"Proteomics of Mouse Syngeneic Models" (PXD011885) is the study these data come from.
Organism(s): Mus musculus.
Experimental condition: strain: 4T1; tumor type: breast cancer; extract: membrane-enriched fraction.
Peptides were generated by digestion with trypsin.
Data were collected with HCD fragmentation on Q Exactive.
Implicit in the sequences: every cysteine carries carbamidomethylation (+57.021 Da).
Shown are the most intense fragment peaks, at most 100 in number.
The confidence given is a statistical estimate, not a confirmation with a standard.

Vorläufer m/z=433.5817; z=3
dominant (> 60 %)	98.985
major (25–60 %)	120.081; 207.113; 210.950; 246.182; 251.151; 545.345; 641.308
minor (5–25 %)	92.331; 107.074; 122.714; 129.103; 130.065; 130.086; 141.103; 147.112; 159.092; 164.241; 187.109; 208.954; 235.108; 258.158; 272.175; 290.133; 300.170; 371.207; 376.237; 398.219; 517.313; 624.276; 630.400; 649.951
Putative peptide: LHFQDIIWVK
Match confidence: high
Modifications: none
Molecular formula: C64H95N15O14
Precursor error: +3.8 ppm
Backbone bonds with an ion: 6 of 9
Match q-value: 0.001
From protein: Histone-lysine N-methyltransferase NSD2 (Nsd2, Q8BVE8)
Measured neutral mass: 1297.723 Da
What each peak is:
147.112  y1
246.182  y2
545.345  y4
251.151  b2
398.219  b3
641.308  b5
129.103  y1-H2O
130.086  y1-NH3
624.276  b5-NH3
272.175  IW-CO internal
300.170  IW internal
120.081  imm F
159.092  imm W